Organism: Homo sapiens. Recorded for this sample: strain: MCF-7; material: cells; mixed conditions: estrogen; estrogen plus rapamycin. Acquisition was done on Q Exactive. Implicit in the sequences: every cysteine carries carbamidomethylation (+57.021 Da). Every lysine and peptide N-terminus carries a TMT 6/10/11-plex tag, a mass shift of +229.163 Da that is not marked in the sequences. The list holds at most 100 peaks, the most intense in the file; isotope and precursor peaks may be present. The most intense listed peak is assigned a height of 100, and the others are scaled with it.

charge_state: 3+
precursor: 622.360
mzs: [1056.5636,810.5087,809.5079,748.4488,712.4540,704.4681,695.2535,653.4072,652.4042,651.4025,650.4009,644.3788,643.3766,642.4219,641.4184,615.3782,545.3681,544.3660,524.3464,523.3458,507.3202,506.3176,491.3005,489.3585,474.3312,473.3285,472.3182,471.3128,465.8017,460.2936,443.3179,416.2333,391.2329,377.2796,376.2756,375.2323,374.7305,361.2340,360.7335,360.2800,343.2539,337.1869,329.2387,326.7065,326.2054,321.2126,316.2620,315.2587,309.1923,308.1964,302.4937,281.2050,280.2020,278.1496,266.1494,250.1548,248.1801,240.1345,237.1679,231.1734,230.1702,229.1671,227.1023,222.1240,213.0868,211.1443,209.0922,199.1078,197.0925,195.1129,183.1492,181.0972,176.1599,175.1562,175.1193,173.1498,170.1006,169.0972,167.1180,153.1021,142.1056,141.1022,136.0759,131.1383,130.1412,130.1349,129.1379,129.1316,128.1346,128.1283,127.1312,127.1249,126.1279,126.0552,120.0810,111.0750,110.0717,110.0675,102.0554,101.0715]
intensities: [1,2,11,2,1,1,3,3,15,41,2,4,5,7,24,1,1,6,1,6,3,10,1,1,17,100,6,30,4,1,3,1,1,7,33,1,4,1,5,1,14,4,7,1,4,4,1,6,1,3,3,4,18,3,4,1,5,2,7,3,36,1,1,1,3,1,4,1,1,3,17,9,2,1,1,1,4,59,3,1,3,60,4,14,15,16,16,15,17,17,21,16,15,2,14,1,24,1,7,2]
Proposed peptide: LQPT[Phospho]PPIPAPAPK (0.99)
Calculated monoisotopic mass: 1864.0629 Da
Intensity explained: 79%
Backbone bonds with an ion: 8 of 12
Precursor neutral mass: 1864.058 Da
Order not fixed by the main ion series: P3-I7
Peak identities: {"376.2756": "y1", "473.3285": "y2", "237.1679": "y2²⁺", "544.3660": "y3", "641.4184": "y4", "321.2126": "y4²⁺", "712.4540": "y5", "809.5079": "y6", "343.2539": "b1", "471.3128": "b2", "1056.5636": "b7", "651.4025": "b4-H3PO4", "748.4488": "b5-H3PO4", "315.2587": "a1", "443.3179": "a2", "141.1022": "int. PA-CO", "167.1180": "int. PP-CO", "169.0972": "int. PA", "183.1492": "int. PI-CO", "195.1129": "int. PP", "211.1443": "int. PI", "240.1345": "int. APA", "266.1494": "int. PAP", "308.1964": "int. PPI", "337.1869": "int. PAPA", "101.0715": "imm Q", "230.1702": "intact tag", "126.1279": "reporter ion", "127.1249": "reporter ion", "127.1312": "reporter ion", "128.1283": "reporter ion", "128.1346": "reporter ion", "129.1316": "reporter ion", "129.1379": "reporter ion", "130.1349": "reporter ion", "130.1412": "reporter ion", "131.1383": "reporter ion", "142.1056": "int. PA-CO iso1", "170.1006": "int. PA iso1", "231.1734": "intact tag iso1", "316.2620": "a1 iso1", "377.2796": "y1 iso1", "472.3182": "b2 iso1", "474.3312": "y2 iso1", "545.3681": "y3 iso1", "642.4219": "y4 iso1", "652.4042": "b4-H3PO4 iso1", "653.4072": "b4-H3PO4 iso2", "810.5087": "y6 iso1"}